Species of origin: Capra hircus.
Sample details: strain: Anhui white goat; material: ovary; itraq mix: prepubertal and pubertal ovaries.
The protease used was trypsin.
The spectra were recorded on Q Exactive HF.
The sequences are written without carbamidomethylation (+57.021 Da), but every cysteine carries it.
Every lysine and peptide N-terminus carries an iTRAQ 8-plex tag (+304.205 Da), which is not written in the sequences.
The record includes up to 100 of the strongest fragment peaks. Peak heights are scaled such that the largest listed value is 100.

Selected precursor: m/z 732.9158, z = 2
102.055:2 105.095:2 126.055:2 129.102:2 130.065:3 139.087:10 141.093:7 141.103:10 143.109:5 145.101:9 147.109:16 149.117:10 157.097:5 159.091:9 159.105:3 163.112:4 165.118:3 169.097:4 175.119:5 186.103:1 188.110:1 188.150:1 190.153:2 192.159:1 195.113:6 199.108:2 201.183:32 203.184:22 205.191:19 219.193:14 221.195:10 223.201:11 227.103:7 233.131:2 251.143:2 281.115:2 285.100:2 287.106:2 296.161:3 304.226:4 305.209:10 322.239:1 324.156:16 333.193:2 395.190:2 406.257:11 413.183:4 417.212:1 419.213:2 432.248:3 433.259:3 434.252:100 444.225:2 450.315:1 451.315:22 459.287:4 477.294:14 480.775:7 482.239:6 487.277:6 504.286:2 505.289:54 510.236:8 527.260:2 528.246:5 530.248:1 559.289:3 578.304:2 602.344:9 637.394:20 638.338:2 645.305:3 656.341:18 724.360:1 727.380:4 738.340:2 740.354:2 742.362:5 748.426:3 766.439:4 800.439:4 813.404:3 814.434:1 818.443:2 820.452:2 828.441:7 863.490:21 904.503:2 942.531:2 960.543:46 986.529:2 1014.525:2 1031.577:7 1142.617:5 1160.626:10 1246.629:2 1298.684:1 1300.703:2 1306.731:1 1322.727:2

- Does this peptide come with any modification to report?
  No modifications to list.

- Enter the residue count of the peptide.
  The peptide has 7 residues.

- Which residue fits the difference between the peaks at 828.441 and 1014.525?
  The gap equals 186.084 and corresponds to tryptophan (W), which has a residue mass of 186.079.

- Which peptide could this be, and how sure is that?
  EAPPEWK (99%)

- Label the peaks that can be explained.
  {"451.315": "y1", "637.394": "y2", "766.439": "y3", "863.490": "y4", "432.248": "y4^2", "960.543": "y5", "480.775": "y5^2", "1031.577": "y6", "434.252": "b1", "505.289": "b2", "602.344": "b3", "828.441": "b5", "1014.525": "b6", "748.426": "y3-H2O", "942.531": "y5-H2O", "487.277": "b2-H2O", "406.257": "a1", "477.294": "a2", "800.439": "a5", "141.103": "AP-CO internal", "169.097": "AP internal", "195.113": "PP internal", "199.108": "PE-CO internal", "227.103": "PE internal", "324.156": "PPE internal", "395.190": "APPE internal", "413.183": "PEW internal", "510.236": "PPEW internal", "102.055": "immonium E", "159.091": "immonium W", "305.209": "whole tag"}

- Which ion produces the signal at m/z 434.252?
  What appears at m/z 434.252 is b1, namely the first residue (E), charge 1+.

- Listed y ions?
  y1, y2, y3, y4, y5 and y6.